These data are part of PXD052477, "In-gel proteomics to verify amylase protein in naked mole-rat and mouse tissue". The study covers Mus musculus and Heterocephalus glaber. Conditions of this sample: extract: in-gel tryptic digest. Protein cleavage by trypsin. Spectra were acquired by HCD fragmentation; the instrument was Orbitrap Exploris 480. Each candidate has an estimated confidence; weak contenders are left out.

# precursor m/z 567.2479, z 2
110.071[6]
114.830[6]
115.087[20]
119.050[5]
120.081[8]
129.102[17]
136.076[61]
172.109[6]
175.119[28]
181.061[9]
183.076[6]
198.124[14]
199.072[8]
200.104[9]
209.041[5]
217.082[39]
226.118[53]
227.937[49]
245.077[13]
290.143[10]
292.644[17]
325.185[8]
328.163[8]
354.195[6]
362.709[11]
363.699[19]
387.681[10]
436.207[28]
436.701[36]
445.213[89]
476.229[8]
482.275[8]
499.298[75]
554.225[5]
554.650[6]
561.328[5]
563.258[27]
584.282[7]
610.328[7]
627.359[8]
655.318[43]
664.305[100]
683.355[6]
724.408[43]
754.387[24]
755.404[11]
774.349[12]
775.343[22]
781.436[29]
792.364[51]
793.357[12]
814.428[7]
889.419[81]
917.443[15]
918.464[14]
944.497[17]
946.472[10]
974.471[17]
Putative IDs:
- DEPQTSWDR, high
Mods: none | Elemental formula: C47H68N14O19 | Calculated mass: 1132.4785 Da | Matched intensity: 49% | Bond coverage: 7 of 8 | Source protein: Apolipoprotein A-I (Apoa1, G5BQH5) | Taxon: Heterocephalus glaber | Neutral mass: 1132.481 Da
Annotation: y5 at 664.305 | y7 2+ at 445.213 | y7 at 889.419 | int. PQ at 226.118 | y6 at 792.364 | a2 at 217.082 | y7-NH3 2+ at 436.701 | y1 at 175.119 | y7-H2O 2+ at 436.207 | y4 at 563.258 | y6-NH3 at 775.343 | int. PQ-CO at 198.124 | b2 at 245.077 | y6-H2O at 774.349 | y2 at 290.143 | y6-H2O 2+ at 387.681 | y3 at 476.229